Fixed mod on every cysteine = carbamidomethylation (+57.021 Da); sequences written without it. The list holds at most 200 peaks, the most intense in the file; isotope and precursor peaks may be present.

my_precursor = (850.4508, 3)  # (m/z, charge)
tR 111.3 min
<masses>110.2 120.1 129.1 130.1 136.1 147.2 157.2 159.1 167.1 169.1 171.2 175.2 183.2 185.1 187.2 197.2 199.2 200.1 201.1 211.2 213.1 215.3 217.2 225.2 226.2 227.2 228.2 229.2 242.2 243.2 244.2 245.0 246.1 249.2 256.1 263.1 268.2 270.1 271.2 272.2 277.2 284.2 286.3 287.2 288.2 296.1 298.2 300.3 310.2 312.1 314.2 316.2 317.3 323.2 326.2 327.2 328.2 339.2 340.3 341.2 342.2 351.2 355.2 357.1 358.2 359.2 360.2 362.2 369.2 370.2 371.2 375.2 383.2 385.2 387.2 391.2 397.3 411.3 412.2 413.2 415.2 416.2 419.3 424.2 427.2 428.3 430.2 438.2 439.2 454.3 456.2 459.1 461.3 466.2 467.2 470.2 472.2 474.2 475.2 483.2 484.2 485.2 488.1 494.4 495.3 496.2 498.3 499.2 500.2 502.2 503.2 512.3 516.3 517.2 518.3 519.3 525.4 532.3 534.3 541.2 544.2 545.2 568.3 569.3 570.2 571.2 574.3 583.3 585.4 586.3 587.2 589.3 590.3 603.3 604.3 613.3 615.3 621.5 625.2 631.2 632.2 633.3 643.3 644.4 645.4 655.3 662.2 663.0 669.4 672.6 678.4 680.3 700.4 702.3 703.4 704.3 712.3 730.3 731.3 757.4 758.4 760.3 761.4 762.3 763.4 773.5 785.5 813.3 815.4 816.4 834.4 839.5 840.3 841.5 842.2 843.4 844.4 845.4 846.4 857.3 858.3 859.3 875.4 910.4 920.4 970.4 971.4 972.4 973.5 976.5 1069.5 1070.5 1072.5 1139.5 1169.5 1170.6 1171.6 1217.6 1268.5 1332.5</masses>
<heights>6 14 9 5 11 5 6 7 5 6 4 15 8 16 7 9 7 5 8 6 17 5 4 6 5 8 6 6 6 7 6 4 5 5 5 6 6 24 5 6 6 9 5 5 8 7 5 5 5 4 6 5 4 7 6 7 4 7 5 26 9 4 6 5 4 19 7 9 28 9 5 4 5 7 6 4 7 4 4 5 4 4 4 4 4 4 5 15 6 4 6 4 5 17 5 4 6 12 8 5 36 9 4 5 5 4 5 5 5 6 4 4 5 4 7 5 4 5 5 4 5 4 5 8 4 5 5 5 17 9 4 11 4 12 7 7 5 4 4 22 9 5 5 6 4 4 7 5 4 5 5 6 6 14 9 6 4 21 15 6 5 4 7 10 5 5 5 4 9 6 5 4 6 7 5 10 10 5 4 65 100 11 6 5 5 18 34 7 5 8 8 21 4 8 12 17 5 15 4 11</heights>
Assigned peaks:
| m/z | ion |
|---|---|
| 175.2 | y1 +R |
| 288.2 | y2 +I |
| 585.4 | y5 +ALL |
| 700.4 | y6 +D |
| 757.4 | y7 +G |
| 1072.5 | y10 +SEV |
| 1169.5 | y11 +P |
| 815.4 | y15 2+ |
| 213.1 | b2 +VI |
| 284.2 | b3 +A |
| 355.2 | b4 +A |
| 502.2 | b5 +M(ox) |
| 644.4 | b7 +AA |
| 920.4 | b9 +EM(ox) |
| 270.1 | y2-H2O |
| 484.2 | b5-H2O |
| 185.1 | a2 |
| 474.2 | a5 |
| 120.1 | imm F |
| 485.2 | b5-H2O isotope |
| 586.3 | y5 isotope |
Suggested sequence: VIAAM(ox)AAEM(ox)FSLIPSEVGDALLIR
Confidence: 99%
Modifications: oxidation on M5 and oxidation on M9
Chemical formula: C113H189N27O35S2
Theoretical neutral mass: 2548.3281 Da
Matched intensity: 15%
Cleavages seen: 13 of 23
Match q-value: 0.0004
Observed mass: 2548.331 Da

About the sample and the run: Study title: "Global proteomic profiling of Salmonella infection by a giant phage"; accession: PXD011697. The sample under study is from Salmonella phage SPN3US. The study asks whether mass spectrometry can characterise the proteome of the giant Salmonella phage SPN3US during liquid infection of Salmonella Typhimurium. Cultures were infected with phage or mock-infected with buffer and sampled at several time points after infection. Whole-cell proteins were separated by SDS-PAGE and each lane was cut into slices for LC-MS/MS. Sample details: material: cells; medium: M9CA medium with glucose. Peptides were generated by digestion with trypsin. Acquisition instrument: Orbitrap Fusion Lumos. Fragment tolerance: 0.5 m/z.